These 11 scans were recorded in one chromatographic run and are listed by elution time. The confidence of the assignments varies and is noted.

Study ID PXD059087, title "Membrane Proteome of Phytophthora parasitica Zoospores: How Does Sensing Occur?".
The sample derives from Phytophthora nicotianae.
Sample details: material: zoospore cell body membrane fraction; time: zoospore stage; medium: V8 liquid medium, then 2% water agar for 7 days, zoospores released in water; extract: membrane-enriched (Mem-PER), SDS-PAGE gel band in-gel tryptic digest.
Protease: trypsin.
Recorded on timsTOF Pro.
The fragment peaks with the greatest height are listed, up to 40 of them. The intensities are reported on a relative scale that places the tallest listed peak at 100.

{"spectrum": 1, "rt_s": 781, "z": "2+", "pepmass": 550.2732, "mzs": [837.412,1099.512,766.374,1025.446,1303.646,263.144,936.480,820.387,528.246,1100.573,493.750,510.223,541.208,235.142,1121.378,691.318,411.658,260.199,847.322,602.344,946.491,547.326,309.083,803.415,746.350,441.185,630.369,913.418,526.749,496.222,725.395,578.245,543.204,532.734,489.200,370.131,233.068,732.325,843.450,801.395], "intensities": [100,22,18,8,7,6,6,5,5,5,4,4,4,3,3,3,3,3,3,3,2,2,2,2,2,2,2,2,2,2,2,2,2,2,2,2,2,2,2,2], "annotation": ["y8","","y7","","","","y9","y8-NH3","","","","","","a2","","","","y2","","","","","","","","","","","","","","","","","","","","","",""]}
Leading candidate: YVANN[Deamidated]GGYIK 0.75 or YVAN[Deamidated]NGGYIK 0.05 or anything else 0.20

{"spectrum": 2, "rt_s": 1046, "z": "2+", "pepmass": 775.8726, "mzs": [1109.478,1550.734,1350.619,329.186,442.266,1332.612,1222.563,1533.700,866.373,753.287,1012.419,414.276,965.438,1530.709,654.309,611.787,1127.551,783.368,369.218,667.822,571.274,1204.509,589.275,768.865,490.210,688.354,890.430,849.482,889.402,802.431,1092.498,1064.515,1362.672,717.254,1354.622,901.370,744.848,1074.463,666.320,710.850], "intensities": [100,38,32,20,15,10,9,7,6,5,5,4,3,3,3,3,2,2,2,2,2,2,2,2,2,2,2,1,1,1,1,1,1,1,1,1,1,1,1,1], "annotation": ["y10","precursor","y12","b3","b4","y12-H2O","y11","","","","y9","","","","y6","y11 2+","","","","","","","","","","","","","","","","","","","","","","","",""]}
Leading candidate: TVQIPDNEGGYTEK 0.90

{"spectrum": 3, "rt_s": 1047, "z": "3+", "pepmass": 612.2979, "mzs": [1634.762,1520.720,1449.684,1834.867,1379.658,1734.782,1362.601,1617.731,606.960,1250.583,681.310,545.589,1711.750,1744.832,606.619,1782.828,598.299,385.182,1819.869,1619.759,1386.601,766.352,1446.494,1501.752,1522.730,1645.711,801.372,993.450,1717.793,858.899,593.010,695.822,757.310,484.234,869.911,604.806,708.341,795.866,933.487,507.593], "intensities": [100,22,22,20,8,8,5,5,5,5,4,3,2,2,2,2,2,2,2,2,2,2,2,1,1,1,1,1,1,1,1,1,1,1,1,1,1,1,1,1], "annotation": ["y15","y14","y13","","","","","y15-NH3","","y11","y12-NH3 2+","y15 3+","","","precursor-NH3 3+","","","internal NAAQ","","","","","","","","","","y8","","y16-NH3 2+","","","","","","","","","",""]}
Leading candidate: TVNAAQGTVHVC[Carbamidomethyl]FSDTK 0.80 or anything else 0.20

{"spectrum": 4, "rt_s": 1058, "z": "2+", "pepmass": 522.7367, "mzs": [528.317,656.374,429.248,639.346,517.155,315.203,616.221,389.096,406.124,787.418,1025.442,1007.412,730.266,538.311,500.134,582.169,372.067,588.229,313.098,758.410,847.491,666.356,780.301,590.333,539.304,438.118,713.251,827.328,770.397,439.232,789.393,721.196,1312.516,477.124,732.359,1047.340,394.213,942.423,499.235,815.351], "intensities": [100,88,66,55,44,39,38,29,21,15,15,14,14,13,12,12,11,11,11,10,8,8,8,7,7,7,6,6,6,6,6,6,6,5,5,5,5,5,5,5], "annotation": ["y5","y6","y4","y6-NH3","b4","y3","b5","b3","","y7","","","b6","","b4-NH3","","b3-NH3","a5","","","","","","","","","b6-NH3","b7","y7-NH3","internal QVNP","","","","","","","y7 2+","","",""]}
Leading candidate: C[Carbamidomethyl]N[Ammonia-loss]MQVNPAK 0.75 or anything else 0.25

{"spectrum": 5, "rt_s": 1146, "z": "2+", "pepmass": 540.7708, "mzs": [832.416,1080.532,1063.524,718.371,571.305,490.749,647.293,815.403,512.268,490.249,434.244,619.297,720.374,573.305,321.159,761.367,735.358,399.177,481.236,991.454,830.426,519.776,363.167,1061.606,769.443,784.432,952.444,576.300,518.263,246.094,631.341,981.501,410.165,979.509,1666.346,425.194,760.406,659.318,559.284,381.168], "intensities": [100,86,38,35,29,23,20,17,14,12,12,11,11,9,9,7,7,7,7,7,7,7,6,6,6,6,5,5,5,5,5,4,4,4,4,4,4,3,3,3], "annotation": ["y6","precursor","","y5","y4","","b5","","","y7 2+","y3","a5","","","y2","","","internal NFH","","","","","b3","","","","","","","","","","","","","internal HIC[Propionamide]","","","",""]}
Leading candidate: TFNFHIC[Propionamide]K 0.70 or anything else 0.30

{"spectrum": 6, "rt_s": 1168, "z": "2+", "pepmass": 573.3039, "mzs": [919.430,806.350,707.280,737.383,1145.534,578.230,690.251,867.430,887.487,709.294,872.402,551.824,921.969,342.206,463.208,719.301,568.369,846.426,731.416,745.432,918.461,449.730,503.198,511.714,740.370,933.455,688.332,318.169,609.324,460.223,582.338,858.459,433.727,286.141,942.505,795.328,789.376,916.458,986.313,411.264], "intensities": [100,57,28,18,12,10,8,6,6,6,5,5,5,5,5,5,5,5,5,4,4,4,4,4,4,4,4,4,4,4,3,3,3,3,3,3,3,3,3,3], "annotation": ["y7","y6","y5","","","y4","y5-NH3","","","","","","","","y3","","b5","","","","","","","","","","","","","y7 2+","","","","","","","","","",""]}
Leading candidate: LIIVEN[Deamidated]C[Carbamidomethyl]QR 0.90 or LIIVENC[Carbamidomethyl]Q[Deamidated]R 0.05

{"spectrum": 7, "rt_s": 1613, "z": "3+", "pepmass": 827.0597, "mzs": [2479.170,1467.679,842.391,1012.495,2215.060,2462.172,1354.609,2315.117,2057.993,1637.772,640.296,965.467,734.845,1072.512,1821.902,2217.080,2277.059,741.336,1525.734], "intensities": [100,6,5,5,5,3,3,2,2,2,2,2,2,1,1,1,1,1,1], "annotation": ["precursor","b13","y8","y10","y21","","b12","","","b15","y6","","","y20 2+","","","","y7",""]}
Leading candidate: YTASQSC[Propionamide]ADDKLLGITTYSADGK 0.35 or anything else 0.65

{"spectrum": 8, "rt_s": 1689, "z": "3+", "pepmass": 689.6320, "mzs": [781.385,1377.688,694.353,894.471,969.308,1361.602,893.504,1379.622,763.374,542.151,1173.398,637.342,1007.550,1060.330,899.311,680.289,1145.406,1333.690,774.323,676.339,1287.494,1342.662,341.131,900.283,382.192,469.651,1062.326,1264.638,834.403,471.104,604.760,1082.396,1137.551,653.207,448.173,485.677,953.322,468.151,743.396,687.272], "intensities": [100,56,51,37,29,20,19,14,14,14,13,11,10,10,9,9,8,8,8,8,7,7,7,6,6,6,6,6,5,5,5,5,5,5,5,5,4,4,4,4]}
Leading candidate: unidentified

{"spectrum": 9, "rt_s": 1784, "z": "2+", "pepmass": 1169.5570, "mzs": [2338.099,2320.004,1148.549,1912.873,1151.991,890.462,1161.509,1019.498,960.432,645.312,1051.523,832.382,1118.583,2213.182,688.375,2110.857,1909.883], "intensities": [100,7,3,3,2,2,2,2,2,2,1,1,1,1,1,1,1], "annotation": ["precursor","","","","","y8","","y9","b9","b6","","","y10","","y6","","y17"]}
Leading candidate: VVETSEGEQ[Deamidated]LM[Oxidation]VETTDGDIIR 0.80 or anything else 0.20

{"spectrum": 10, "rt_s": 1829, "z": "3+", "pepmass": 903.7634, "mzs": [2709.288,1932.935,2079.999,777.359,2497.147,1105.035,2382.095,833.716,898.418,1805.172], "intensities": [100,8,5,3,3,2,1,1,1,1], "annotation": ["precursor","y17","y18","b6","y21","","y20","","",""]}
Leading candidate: VIDC[Propionamide]QFPLQNLDTEASKPDGYER 0.40 or anything else 0.60

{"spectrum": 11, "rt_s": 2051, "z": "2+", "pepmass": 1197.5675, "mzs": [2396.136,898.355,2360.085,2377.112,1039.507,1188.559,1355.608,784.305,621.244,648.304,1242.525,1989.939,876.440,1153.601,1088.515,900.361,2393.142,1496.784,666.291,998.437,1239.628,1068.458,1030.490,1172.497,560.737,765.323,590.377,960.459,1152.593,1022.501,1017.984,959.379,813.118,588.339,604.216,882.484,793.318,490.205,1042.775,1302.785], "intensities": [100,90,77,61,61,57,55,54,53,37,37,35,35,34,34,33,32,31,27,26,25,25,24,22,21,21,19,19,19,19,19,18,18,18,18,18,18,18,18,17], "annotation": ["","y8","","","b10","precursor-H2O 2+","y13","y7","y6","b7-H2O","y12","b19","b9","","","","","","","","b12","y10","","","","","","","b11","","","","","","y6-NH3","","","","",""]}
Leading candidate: VYGSGTTPLYLSSAVNYDTNANS 0.90